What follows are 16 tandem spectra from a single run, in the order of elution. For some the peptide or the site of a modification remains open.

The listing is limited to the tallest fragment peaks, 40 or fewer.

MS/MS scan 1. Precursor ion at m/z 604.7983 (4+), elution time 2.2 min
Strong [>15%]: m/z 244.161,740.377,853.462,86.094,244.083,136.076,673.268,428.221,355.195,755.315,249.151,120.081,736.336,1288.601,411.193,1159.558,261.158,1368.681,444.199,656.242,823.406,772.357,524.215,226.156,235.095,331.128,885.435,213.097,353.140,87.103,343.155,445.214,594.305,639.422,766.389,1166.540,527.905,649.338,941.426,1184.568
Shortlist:
1. DTNLNDVLYAIDNQH(+57.02)FIEPK: 30%
2. DTNLNDVLYAID(+57.02)NQHFIEPK: 5%
Ion assignments (top candidate): y2 = 244.161 | imm(L/I) = 86.094 | imm(Y) = 136.076 | b6 = 673.268 | y3-H2O = 355.195 | b7-NH3 = 755.315 | imm(F) = 120.081 | y11 = 1368.681 | b6-NH3 = 656.242 | b7 = 772.357 | y2-H2O = 226.156 | b3 = 331.128 | b8 = 885.435 | y12++ = 766.389 | y9-H2O = 1166.540 | y10++ = 649.338 | y9 = 1184.568

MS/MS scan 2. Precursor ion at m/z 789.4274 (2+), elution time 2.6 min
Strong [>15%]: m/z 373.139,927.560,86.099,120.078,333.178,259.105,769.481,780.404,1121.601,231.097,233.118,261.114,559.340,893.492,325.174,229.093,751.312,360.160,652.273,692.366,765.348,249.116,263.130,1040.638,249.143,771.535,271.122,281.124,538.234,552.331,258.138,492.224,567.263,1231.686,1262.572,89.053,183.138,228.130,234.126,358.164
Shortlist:
1. EFNFLGTPLILN(+0.98)AK: 55%
Ion assignments: y9 = 927.560 | imm(L/I) = 86.099 | imm(F) = 120.078 | y3 = 333.178 | b2-H2O = 259.105 | y7 = 769.481 | y5 = 559.340 | y10 = 1040.638 | b4 = 538.234

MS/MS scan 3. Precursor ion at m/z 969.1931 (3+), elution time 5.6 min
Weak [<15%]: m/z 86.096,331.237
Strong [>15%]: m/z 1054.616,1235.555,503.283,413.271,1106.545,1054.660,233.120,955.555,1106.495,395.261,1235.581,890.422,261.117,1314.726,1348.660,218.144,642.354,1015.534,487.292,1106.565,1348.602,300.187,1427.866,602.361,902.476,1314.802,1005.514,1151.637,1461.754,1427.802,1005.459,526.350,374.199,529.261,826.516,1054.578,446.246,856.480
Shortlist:
1. VITLIGKDEVPYLILETDC(+57.02)QVGDIAK with an M+3 precursor: 85%
Ion assignments: y11 = 1235.555 | y5 = 503.283 | y10 = 1106.495 | y8 = 890.422 | y12 = 1348.660 | internal PYLI = 487.292 | y6 = 602.361 | y13 = 1461.754 | y9 = 1005.459 | imm(L/I) = 86.096 | y3 = 331.237

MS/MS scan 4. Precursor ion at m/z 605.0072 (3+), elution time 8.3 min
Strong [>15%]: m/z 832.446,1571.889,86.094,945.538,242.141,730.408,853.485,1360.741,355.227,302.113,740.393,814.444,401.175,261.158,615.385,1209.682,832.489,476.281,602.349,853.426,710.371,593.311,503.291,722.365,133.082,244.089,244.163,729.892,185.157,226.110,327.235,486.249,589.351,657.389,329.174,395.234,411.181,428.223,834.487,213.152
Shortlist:
1. AGILVWDLITEVNGK(+57.02)K: 30%
2. AGILVWDLITEVNGKK(+57.02): 10%
Ion assignments (top candidate): y7 = 832.446 | y13 = 1571.889 | imm(L/I) = 86.094 | y8 = 945.538 | b4 = 355.227 | y7-H2O = 814.444 | y5 = 602.349 | y4 = 503.291 | y12++ = 729.892 | a4 = 327.235 | y14-NH3++ = 834.487

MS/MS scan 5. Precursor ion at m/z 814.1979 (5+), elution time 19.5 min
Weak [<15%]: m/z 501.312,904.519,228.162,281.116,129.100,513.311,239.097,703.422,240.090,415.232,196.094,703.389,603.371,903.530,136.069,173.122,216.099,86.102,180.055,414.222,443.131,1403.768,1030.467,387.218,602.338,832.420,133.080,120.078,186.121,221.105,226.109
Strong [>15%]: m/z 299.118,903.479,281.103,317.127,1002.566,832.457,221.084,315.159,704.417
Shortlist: no reliable match

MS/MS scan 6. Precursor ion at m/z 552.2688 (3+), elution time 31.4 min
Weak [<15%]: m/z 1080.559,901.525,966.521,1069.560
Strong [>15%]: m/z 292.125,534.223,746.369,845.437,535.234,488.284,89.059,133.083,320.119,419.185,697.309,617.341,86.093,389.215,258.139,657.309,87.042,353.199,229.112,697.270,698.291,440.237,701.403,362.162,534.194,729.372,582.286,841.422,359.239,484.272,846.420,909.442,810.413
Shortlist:
1. (+57.02)-DFVDYIVEEVNQK: 70%
Ion assignments: a2 = 292.125 | b4 = 534.223 | y6 = 746.369 | y7 = 845.437 | y4 = 488.284 | b2 = 320.119 | b3 = 419.185 | y3 = 389.215 | b5 = 697.270 | b7 = 909.442

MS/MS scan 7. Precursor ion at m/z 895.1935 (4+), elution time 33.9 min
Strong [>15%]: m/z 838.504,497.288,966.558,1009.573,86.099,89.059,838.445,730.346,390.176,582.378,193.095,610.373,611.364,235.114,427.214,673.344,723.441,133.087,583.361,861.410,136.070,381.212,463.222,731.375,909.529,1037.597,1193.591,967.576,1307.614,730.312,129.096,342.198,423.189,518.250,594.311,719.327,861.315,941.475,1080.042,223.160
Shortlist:
1. (+57.02)-RPSVLLDAGANTDC(+57.02)KPEYLIDFALMGYEYAK: 35%
Ion assignments: b4 = 497.288 | b9 = 966.558 | imm(L/I) = 86.099 | y6 = 730.346 | a5 = 582.378 | b5 = 610.373 | b6 = 723.441 | y3 = 381.212 | b8 = 909.529 | b10 = 1037.597 | b21++ = 1193.591 | y11 = 1307.614 | b17++ = 941.475

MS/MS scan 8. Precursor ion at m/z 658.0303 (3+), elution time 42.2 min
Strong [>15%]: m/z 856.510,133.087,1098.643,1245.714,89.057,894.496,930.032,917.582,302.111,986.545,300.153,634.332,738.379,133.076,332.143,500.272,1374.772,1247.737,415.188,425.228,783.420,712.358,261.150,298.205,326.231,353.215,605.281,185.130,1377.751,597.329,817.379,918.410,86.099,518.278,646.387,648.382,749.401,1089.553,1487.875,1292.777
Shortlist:
1. IADWIQFLEPIKEELK: 90%
Ion assignments: y7 = 856.510 | y9 = 1098.643 | y10 = 1245.714 | y14++ = 894.496 | precursor++ = 986.545 | b3 = 300.153 | y4-H2O = 500.272 | b13-H2O++ = 783.420 | b2 = 185.130 | internal PIKEE = 597.329 | imm(L/I) = 86.099 | y4 = 518.278 | y5 = 646.387

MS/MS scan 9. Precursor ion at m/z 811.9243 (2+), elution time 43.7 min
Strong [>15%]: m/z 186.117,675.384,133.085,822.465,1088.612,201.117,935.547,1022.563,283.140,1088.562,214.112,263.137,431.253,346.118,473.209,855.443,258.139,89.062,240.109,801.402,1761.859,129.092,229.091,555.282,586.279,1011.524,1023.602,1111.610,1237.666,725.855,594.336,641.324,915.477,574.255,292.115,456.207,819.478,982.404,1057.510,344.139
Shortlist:
1. GVTEDVSLFIM(+57.02)NLK: 35%
Ion assignments: y5 = 675.384 | y6 = 822.465 | y7 = 935.547 | y8 = 1022.563 | b8 = 801.402

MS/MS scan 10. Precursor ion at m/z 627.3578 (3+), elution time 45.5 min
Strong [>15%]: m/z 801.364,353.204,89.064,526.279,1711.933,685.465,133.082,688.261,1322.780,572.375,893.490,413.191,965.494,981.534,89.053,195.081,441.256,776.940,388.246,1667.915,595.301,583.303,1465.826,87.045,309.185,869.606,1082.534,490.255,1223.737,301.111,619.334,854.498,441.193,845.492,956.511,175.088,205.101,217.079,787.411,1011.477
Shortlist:
1. SGSH(+57.02)FDLPIALLIALQK: 15%
2. (+57.02)-SGSHFDLPIALLIALQK: 15%
Ion assignments (top candidate): b7 = 801.364 | y6 = 685.465 | b6 = 688.261 | y5 = 572.375 | b10 = 1082.534 | b9 = 1011.477

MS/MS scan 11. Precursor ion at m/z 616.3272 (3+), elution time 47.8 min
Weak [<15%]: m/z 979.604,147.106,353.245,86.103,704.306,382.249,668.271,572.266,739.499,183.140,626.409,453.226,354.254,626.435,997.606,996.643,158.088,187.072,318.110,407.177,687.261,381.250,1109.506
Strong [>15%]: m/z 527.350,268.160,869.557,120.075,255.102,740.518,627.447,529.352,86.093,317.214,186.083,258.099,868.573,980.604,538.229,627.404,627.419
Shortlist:
1. NASIGEMFQ(+0.98)ELVPIGIK: 20%
2. NASIGEMFQELVPIGIK with an M+1 precursor: 20%
3. N(+0.98)ASIGEMFQELVPIGIK: 5%
Ion assignments (top candidate): y5 = 527.350 | imm(L/I) = 86.093 | y3 = 317.214 | b6 = 572.266 | y7 = 739.499 | y6 = 626.435 | y9 = 997.606 | internal GEM = 318.110 | internal PIGI = 381.250

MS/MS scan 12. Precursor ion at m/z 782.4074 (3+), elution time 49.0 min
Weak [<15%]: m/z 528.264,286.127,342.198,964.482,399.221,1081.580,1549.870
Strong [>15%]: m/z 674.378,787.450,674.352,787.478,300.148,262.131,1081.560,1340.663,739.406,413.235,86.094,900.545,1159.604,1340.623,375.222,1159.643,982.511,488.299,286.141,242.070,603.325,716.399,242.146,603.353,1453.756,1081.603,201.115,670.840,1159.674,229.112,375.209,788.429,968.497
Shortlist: none found

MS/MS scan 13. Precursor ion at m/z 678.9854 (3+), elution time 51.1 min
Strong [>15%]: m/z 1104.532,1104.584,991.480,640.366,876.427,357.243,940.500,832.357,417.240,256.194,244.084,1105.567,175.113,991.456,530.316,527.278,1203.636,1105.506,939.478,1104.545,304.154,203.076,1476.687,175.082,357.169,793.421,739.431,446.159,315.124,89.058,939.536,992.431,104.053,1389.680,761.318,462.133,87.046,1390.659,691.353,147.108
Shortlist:
1. IDDSIVQC(+57.02)IDN(+0.98)AMRPMR: 30%
Ion assignments: y9 = 1104.532 | y7 = 876.427 | y8 = 991.456 | imm(M) = 104.053

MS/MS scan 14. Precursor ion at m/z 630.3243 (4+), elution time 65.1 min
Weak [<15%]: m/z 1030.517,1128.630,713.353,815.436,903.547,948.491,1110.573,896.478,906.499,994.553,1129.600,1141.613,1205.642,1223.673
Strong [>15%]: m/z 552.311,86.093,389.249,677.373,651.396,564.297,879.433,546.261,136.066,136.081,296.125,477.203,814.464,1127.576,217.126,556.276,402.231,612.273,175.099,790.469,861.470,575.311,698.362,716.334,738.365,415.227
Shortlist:
1. SDPFVGLYLLQGTPSEYVYTLR: 85%
Ion assignments: y4 = 552.311 | imm(L/I) = 86.093 | y3 = 389.249 | y9++ = 564.297 | b8 = 879.433 | b5 = 546.261 | y9 = 1127.576 | b7-H2O = 698.362 | y8 = 1030.517

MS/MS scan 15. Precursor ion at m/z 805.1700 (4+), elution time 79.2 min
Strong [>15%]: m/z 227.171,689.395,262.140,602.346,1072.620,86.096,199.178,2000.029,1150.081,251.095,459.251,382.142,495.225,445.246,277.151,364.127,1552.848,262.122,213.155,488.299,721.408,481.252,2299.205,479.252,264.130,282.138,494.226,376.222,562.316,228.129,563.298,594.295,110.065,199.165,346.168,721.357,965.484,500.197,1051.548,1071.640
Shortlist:
1. LLMSYLVVPTTANFNN(+0.98)VMHGGELLNLLDK: 20%
2. LLMSYLVVPTTANFN(+0.98)NVMHGGELLNLLDK: 20%
3. LLMSYLVVPTTAN(+0.98)FNNVMHGGELLNLLDK: 15%
Ion assignments (top candidate): y2 = 262.140 | y5 = 602.346 | imm(L/I) = 86.096 | a2 = 199.178 | y18 = 2000.029 | y21++ = 1150.081 | internal MSY = 382.142 | internal LMSY = 495.225 | b4 = 445.246 | y4 = 488.299 | b6 = 721.408 | internal YLV = 376.222

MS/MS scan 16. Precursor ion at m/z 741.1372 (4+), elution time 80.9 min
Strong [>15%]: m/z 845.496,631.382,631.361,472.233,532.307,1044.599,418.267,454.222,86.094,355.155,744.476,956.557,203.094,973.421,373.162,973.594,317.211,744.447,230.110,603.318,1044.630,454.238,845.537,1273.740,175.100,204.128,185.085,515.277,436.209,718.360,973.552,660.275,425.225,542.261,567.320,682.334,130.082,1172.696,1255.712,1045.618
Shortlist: unknown

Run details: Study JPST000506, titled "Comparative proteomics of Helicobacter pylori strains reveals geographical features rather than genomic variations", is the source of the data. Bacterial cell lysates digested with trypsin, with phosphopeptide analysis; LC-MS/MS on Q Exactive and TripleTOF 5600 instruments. Experimental condition: organism: Helicobacter pylori. Protease: trypsin.